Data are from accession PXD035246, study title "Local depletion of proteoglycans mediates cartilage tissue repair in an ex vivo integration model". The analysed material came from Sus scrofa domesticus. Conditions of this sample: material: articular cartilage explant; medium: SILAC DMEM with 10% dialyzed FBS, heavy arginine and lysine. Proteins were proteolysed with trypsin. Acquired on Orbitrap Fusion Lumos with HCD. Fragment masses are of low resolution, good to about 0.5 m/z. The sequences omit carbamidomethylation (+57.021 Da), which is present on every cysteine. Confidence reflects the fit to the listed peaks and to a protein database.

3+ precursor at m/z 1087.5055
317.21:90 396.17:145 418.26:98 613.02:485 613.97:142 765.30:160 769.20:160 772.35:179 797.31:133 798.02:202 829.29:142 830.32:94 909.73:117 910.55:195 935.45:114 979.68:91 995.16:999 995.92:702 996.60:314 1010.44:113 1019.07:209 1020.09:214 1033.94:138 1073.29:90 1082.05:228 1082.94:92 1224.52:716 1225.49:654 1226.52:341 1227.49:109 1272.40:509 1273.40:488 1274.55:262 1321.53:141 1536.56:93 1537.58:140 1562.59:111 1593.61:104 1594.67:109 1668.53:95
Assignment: unknown
Precursor neutral mass: 3259.495 Da